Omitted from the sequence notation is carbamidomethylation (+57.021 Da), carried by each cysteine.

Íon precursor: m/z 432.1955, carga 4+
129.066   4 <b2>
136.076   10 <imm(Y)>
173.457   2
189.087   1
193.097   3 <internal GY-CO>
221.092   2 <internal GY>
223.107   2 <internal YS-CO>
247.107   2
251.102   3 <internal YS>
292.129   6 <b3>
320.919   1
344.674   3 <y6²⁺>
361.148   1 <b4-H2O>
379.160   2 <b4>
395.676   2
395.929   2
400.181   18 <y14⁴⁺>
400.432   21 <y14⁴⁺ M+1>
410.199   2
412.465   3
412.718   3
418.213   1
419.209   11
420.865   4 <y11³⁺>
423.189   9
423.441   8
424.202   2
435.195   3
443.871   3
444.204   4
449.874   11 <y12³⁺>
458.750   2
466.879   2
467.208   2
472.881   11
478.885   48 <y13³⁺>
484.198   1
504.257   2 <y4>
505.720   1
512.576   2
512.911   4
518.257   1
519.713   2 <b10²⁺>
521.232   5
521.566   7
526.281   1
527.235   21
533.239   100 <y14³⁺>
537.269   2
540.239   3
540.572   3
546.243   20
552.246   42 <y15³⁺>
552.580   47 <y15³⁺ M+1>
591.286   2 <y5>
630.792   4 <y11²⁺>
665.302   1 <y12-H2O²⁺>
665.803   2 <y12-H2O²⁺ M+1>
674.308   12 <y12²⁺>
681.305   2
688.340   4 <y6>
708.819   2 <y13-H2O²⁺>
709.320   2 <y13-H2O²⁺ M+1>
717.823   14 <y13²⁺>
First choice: AGYSSGSHQYPSGYHK
Match confidence: 0.99
Modified residues: none
Elemental formula: C76H104N22O25
Error: -0.8 ppm
Intensity explained: 71%
Protein's organism: Mus musculus
Neutral mass: 1724.753 Da
Residues the ladder does not order: G6-Y10, G13-K16

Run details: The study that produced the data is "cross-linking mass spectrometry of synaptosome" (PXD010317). Sampled organism(s): Mus musculus. Sample details: run type: fraction series; strain: C57BL/6; material: hippocampus; extract: synaptosome fraction; treatment: DSSO cross-linking; fraction: SCX fraction 19. The proteins underwent trypsin digestion. Instrument: LTQ Orbitrap Elite; fragmentation: CID.